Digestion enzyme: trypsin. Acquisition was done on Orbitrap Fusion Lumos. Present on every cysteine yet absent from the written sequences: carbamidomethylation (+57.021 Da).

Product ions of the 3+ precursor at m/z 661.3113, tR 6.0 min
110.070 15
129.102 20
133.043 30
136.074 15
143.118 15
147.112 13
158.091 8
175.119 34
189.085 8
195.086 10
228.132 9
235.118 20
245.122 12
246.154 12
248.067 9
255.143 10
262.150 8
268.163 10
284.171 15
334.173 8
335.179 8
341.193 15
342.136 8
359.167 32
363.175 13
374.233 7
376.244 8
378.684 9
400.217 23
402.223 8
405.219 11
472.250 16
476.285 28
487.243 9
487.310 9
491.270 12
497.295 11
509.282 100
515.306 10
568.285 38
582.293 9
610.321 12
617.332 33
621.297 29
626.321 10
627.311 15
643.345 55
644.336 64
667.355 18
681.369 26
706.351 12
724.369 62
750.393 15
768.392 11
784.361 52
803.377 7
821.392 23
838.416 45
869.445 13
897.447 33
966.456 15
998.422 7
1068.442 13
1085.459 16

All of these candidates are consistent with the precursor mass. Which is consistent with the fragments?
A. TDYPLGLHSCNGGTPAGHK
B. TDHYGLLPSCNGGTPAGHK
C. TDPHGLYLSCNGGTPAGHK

C: TDPHGLYLSCNGGTPAGHK.

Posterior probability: 99%
What each peak is: {"110.070": "immonium H", "129.102": "y1-H2O", "133.043": "immonium C(cam)", "136.074": "immonium Y", "147.112": "y1", "189.085": "a2", "195.086": "int(HG)", "235.118": "int(PH)", "248.067": "int(SC)", "255.143": "y5 2+", "284.171": "y2", "334.173": "int(GLY)", "341.193": "y3", "363.175": "int(PAGH)", "509.282": "y5", "568.285": "int(PHGLY)", "610.321": "y6", "621.297": "b6", "667.355": "y7", "681.369": "int(PHGLYL)", "706.351": "y8-H2O", "724.369": "y8", "784.361": "b7", "821.392": "y9-NH3", "838.416": "y9", "869.445": "a8", "897.447": "b8", "966.456": "b9-H2O", "1068.442": "y11-NH3", "1085.459": "y11"}